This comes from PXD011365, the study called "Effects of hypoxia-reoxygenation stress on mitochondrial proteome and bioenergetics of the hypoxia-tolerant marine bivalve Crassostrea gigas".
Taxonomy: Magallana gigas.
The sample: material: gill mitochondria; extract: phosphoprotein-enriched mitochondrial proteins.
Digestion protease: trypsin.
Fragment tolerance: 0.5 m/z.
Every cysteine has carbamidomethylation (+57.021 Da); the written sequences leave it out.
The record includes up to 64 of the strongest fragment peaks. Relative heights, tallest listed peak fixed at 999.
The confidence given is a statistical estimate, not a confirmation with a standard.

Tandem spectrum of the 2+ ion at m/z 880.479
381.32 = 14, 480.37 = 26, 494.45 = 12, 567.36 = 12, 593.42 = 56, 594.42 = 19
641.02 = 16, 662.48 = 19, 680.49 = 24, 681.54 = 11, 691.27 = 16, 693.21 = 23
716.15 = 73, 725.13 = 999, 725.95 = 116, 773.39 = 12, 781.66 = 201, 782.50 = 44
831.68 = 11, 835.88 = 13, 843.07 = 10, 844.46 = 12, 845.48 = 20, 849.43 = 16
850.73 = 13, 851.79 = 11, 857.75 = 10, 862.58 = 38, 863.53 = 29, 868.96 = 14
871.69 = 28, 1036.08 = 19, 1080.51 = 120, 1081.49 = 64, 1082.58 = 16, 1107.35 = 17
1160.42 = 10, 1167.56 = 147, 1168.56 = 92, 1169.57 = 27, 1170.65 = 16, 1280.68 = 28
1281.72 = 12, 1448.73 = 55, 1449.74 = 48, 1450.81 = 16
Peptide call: VVLPALSPTM(ox)ETGTISK
Posterior probability: 90%
Lower-ranked matches: none found
PTMs: oxidation on M10 | Chemical formula: C77H134N18O26S | Theoretical neutral mass: 1758.9437 Da | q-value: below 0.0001 | Measured neutral mass: 1758.943 Da | Stretches of unproven order: P4-A5, P8-K17
Fragment ions:
381.32 = 14 ?, 480.37 = 26 b5, 494.45 = 12 ?, 567.36 = 12 ?, 593.42 = 56 b6, 594.42 = 19 b6 M+1
641.02 = 16 ?, 662.48 = 19 ?, 680.49 = 24 b7, 681.54 = 11 b7 M+1, 691.27 = 16 ?, 693.21 = 23 ?
716.15 = 73 ?, 725.13 = 999 y14²⁺, 725.95 = 116 ?, 773.39 = 12 ?, 781.66 = 201 y15²⁺, 782.50 = 44 ?
831.68 = 11 ?, 835.88 = 13 ?, 843.07 = 10 ?, 844.46 = 12 ?, 845.48 = 20 ?, 849.43 = 16 ?
850.73 = 13 ?, 851.79 = 11 ?, 857.75 = 10 ?, 862.58 = 38 ?, 863.53 = 29 ?, 868.96 = 14 ?
871.69 = 28 prec-H2O²⁺, 1036.08 = 19 ?, 1080.51 = 120 y10, 1081.49 = 64 y10 M+1, 1082.58 = 16 ?, 1107.35 = 17 ?
1160.42 = 10 ?, 1167.56 = 147 y11, 1168.56 = 92 y11 M+1, 1169.57 = 27 ?, 1170.65 = 16 ?, 1280.68 = 28 y12
1281.72 = 12 y12 M+1, 1448.73 = 55 y14, 1449.74 = 48 y14 M+1, 1450.81 = 16 ?